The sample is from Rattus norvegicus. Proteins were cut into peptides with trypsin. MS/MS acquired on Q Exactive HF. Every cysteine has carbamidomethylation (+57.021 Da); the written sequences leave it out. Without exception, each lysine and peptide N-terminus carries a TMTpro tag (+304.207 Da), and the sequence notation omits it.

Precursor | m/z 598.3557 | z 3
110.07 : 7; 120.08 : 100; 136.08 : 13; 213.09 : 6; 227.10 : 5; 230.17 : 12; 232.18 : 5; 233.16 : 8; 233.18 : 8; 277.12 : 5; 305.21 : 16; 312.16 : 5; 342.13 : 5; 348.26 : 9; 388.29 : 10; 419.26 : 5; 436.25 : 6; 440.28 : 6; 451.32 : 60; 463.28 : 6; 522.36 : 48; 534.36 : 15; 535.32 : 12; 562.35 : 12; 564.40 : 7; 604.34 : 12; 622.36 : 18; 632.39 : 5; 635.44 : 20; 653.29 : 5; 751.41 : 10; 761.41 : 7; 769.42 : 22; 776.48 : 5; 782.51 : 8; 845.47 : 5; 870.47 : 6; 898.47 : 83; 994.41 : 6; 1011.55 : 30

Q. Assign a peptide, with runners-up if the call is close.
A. MVSFELFLAK
Confidence: firm

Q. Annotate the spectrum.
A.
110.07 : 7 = none; 120.08 : 100 = F immonium; 136.08 : 13 = none; 213.09 : 6 = none; 227.10 : 5 = none; 230.17 : 12 = none; 232.18 : 5 = none; 233.16 : 8 = none; 233.18 : 8 = none; 277.12 : 5 = int FE; 305.21 : 16 = cleaved tag; 312.16 : 5 = none; 342.13 : 5 = none; 348.26 : 9 = none; 388.29 : 10 = none; 419.26 : 5 = none; 436.25 : 6 = b1; 440.28 : 6 = none; 451.32 : 60 = y1; 463.28 : 6 = none; 522.36 : 48 = y2; 534.36 : 15 = none; 535.32 : 12 = b2; 562.35 : 12 = none; 564.40 : 7 = none; 604.34 : 12 = b3-18; 622.36 : 18 = b3; 632.39 : 5 = none; 635.44 : 20 = y3; 653.29 : 5 = none; 751.41 : 10 = b4-18; 761.41 : 7 = none; 769.42 : 22 = b4; 776.48 : 5 = none; 782.51 : 8 = y4; 845.47 : 5 = none; 870.47 : 6 = a5; 898.47 : 83 = b5; 994.41 : 6 = none; 1011.55 : 30 = b6

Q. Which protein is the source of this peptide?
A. Spermatogenesis-associated protein 2 (Spata2, Q66HP6), residues 154 to 163.

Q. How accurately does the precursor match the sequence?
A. The m/z should be 598.3557 in theory, so the error is -0.1 ppm.

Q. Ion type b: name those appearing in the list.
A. b1, b2, b3, b4, b5 and b6.

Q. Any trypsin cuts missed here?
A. No missed cleavages.